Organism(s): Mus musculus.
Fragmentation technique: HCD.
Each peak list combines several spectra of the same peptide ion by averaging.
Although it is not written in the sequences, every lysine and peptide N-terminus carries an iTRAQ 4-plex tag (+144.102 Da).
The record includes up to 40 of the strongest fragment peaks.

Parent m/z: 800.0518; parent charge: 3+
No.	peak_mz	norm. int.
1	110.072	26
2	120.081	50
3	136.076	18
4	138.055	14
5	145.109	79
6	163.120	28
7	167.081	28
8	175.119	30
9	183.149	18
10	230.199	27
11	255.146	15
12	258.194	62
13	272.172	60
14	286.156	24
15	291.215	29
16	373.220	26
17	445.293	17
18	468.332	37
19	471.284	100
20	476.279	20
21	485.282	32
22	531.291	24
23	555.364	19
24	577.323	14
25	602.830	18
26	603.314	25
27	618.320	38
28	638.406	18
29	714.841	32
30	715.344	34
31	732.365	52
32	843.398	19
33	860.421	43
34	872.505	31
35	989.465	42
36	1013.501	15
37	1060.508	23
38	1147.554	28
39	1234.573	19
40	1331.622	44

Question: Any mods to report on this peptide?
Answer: Yes, specifically phosphorylation on S7.

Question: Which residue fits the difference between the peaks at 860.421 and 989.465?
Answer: Gap: 129.044 | Match: glutamate (E) | Residue mass: 129.043

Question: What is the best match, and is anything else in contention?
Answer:
1) IPISTFS(ph)PPSSAEQNSSATPR: fairly high, 85%
2) IPIST(ph)FSPPSSAEQNSSATPR: very low, 10%

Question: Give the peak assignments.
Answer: 145.109 (whole tag); 258.194 (b1); 272.172 (y2); 732.365 (y7); 120.081 (F immonium); 1331.622 (y13); 860.421 (y8); 989.465 (y9); 618.320 (y6); 468.332 (b3); 715.344 (y7-NH3); 714.841 (y14++); 872.505 (b7-H3PO4); 175.119 (y1); 230.199 (a1); 373.220 (y3); 531.291 (y5); 1060.508 (y10); 555.364 (b4); 843.398 (y8-NH3); 1234.573 (y12); 638.406 (b5-H2O); 255.146 (y2-NH3)

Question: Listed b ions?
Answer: b1, b3 and b4.

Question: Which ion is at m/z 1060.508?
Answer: The ion y10 gives the peak at m/z 1060.508; it corresponds to the last 10 residues (AEQNSSATPR), charge 1+.